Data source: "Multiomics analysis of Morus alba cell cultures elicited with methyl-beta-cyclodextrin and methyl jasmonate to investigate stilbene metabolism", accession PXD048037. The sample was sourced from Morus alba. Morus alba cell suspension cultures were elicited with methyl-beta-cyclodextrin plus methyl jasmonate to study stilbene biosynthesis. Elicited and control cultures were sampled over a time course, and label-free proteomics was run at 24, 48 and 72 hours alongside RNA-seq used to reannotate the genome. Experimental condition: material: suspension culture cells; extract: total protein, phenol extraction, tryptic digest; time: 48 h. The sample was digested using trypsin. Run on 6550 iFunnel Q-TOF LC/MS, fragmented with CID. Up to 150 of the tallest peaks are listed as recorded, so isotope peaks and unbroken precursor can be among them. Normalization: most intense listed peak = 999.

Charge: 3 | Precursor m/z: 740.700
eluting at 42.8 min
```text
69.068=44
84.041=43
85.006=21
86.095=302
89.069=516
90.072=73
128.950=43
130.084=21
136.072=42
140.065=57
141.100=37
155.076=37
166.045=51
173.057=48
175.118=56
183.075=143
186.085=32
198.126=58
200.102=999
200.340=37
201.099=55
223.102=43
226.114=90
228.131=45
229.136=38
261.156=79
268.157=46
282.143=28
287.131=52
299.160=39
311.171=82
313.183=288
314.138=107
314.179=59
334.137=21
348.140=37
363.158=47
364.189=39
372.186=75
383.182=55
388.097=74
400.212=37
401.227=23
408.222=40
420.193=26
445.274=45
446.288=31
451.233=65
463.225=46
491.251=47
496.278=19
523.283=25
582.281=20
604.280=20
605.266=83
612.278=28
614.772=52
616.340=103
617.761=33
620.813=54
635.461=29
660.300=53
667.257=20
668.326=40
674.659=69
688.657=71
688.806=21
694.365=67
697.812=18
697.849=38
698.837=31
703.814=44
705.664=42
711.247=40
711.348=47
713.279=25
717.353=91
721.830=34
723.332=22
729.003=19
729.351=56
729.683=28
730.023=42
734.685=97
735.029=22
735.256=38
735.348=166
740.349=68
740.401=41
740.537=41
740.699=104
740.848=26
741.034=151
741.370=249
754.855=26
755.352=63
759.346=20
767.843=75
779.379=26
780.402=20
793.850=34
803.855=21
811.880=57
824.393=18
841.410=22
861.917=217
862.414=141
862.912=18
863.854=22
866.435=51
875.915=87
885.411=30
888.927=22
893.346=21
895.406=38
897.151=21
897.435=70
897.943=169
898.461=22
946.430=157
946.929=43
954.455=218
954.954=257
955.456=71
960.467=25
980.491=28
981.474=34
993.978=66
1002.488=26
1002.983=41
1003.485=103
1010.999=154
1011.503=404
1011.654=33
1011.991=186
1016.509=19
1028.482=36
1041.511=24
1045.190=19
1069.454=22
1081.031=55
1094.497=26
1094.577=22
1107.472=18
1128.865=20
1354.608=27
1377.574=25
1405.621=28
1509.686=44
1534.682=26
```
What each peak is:
261.156 y2 +NK
445.274 y4 +AI
616.340 y6 +GN
866.435 y8 +SY
980.491 y9 +N
754.855 y13²⁺
861.917 y15²⁺ +TL
897.435 y16²⁺ +A
954.455 y17²⁺ +N
1010.999 y18²⁺ +L
200.102 b2 +AQ
313.183 b3 +L
620.813 b11²⁺
888.927 y16-NH3²⁺
1002.488 y18-NH3²⁺
183.075 b2-NH3
582.281 b6-NH3
1028.482 b19-H2O²⁺
734.685 prec-H2O³⁺
735.029 prec-NH3³⁺
740.699 prec³⁺
86.095 immonium L/I
741.034 prec³⁺ isotope
741.370 prec³⁺ 2nd isotope
862.414 y15²⁺ isotope
862.912 y15²⁺ 2nd isotope
954.954 y17²⁺ isotope
955.456 y17²⁺ 2nd isotope
1002.983 y18-NH3²⁺ isotope
Sequences that fit:
* AQLNATLNHYNNSYGNAINK (confident)
Formula: C95H146N30O32
Calculated mass: 2219.0719 Da
Share of listed intensity explained: 39%
Bonds covered: 10 of 19
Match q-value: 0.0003
Protein: Annexin (L484_022108, W9QYY2)
Observed mass: 2219.078 Da